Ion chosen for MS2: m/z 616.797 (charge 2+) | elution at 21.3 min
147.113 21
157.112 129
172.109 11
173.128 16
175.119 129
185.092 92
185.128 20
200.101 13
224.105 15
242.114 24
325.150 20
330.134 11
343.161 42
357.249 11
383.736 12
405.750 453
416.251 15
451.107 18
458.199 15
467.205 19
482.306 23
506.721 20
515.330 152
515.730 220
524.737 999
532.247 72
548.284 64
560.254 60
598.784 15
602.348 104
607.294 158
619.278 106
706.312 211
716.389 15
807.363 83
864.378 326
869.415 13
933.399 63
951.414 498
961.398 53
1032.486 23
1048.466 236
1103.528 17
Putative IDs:
* LAPSGTSSGANDR (99%)
Modifications: none
Formula: C48H81N17O21
Calculated monoisotopic mass: 1231.5793 Da
Matched intensity: 70%
Bonds covered: 9 of 12
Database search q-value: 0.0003
Observed mass: 1231.579 Da
Termini: one end was not made by the enzyme
Residues the ladder does not order: G9-D12
Peak annotations:
147.113 21 unassigned
157.112 129 unassigned
172.109 11 unassigned
173.128 16 unassigned
175.119 129 y1
185.092 92 int. PS
185.128 20 b2
200.101 13 unassigned
224.105 15 int. PSG-H2O
242.114 24 int. PSG
325.150 20 unassigned
330.134 11 unassigned
343.161 42 int. PSGT
357.249 11 unassigned
383.736 12 unassigned
405.750 453 unassigned
416.251 15 unassigned
451.107 18 unassigned
458.199 15 y4-NH3
467.205 19 y10-H2O^2
482.306 23 unassigned
506.721 20 unassigned
515.330 152 unassigned
515.730 220 y11-H2O^2
524.737 999 y11^2
532.247 72 y5
548.284 64 unassigned
560.254 60 y12^2
598.784 15 unassigned
602.348 104 unassigned
607.294 158 unassigned
619.278 106 y6
706.312 211 y7
716.389 15 unassigned
807.363 83 y8
864.378 326 y9
869.415 13 unassigned
933.399 63 y10-H2O
951.414 498 y10
961.398 53 unassigned
1032.486 23 unassigned
1048.466 236 y11
1103.528 17 unassigned

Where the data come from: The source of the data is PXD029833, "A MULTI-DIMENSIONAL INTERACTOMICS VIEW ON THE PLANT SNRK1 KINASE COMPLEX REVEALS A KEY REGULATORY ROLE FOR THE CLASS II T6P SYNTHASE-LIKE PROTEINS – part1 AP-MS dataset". This one is from Arabidopsis thaliana. The digesting enzyme was trypsin.